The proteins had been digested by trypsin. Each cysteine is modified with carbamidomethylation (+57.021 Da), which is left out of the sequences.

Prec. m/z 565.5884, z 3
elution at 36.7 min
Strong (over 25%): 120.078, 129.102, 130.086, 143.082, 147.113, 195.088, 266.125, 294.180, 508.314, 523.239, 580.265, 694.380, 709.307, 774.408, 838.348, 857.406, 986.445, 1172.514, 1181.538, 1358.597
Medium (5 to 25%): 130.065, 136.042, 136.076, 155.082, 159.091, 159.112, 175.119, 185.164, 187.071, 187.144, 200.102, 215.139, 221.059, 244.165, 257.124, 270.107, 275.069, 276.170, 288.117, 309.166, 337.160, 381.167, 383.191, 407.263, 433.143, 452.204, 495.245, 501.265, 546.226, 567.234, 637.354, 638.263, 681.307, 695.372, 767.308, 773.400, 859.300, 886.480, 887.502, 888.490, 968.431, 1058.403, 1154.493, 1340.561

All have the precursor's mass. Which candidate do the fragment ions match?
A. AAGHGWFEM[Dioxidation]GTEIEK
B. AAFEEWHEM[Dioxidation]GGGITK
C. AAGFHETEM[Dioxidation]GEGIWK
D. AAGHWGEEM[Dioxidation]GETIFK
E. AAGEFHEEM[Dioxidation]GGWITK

Answer: D

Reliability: 90%
Ion assignments: {"294.180": "y2+", "694.380": "y6+", "857.406": "y7+", "129.102": "y1-H2O+", "709.307": "b7+", "147.113": "y1+", "508.314": "y4+", "195.088": "GH internal", "838.348": "b8+", "1358.597": "y11+", "1172.514": "y10+", "143.082": "b2+", "523.239": "b5+", "130.086": "y1-NH3+", "580.265": "b6+", "986.445": "y8+", "266.125": "AGH internal", "187.071": "GE internal", "337.160": "b4+", "381.167": "GHW internal", "407.263": "y3+", "637.354": "y5+", "1154.493": "y10-H2O+", "968.431": "y8-H2O+", "187.144": "TI-CO internal", "288.117": "GET internal", "215.139": "TI internal", "681.307": "a7+", "276.170": "y2-H2O+", "1340.561": "y11-H2O+", "309.166": "a4+", "159.091": "imm(W)", "495.245": "a5+", "270.107": "GET-H2O internal", "1058.403": "b10+", "200.102": "b3+", "452.204": "AGHW internal", "221.059": "M[Dioxidation]G internal"}